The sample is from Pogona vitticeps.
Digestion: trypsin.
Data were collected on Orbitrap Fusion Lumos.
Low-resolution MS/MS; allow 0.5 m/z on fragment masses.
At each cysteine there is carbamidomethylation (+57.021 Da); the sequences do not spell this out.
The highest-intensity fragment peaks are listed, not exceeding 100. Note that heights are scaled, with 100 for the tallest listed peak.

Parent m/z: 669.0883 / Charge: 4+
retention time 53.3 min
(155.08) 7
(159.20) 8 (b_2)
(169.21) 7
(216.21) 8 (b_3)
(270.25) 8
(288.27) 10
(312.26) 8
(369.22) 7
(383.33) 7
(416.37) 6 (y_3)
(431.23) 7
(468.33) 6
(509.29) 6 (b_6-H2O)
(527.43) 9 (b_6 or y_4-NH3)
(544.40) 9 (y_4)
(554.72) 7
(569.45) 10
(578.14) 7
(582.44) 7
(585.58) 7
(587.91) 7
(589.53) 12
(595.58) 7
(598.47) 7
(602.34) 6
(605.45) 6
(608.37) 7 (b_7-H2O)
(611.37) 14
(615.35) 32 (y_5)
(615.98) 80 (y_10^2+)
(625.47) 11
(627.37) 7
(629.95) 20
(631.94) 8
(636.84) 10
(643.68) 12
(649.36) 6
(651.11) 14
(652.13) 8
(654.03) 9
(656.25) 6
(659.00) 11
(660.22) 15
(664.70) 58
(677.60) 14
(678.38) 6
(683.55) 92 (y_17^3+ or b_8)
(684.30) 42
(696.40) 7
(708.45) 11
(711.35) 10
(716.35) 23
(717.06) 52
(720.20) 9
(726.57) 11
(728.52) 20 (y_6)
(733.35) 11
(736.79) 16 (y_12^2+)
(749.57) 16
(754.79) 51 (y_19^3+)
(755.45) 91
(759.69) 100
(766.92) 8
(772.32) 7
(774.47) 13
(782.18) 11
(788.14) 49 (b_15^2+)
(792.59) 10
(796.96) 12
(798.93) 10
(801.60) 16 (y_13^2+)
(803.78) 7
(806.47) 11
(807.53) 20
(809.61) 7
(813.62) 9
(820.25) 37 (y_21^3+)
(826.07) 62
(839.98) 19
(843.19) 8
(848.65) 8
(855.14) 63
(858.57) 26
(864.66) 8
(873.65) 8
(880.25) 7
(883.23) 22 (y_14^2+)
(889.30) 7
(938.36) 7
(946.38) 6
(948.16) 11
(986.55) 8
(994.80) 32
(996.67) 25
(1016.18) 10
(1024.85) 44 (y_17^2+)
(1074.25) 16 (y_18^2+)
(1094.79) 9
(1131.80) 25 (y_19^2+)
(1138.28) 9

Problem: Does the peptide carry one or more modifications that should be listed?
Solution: None to report.

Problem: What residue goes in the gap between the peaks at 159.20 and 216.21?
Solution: Difference 57.01, in line with glycine (G) (residue mass 57.02).

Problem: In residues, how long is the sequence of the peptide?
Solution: It contains 24 residues.

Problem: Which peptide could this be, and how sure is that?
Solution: TGGPVDVGPEYEKNMNEQIAKLQR (confidence 0.99)

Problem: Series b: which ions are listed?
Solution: b2, b3 and b15.

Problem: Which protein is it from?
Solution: ATP synthase-coupling factor 6, mitochondrial (ATP5PF, A0A6J0T9P9), residues 59 to 82.

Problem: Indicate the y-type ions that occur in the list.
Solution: y3, y4, y5, y6, y10, y12, y13, y14, y17, y18, y19 and y21.